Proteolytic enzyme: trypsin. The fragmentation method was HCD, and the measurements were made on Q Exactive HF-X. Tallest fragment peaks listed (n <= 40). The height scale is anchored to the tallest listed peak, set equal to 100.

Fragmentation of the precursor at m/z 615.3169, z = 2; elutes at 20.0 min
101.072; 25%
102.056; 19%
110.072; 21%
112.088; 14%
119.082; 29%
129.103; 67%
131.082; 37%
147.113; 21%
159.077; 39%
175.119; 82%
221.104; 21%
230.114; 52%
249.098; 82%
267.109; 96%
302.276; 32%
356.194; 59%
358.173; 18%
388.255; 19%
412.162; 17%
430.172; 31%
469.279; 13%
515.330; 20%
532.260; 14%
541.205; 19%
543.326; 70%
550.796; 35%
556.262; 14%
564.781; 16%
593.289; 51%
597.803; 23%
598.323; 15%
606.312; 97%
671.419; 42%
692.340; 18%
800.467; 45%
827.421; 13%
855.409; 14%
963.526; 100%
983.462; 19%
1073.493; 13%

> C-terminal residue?
R (arginine).

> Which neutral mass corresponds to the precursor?
M = (m/z − 1.00728) × 2 = 1228.619 Da.

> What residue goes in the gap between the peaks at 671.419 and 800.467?
Here the gap is 129.048, a match for glutamate (E) with its residue mass of 129.043.

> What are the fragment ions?
a1: 102.056
imm(H): 110.072
imm(R-NH3): 112.088
y1: 175.119
b2-H2O: 249.098
b2: 267.109
b3-H2O: 412.162
b3: 430.172
b4-H2O: 541.205
y5: 543.326
y9^2+: 550.796
parent-H2O^2+: 606.312
y6: 671.419
y7: 800.467
y8: 963.526

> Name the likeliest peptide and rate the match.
{"EHYEKPTAVR": "99%"}

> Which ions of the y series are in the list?
y1, y5, y6, y7, y8 and y9.

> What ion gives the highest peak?
The peak at m/z 963.526 is assigned to y8, which represents the last 8 residues (YEKPTAVR), charge 1+.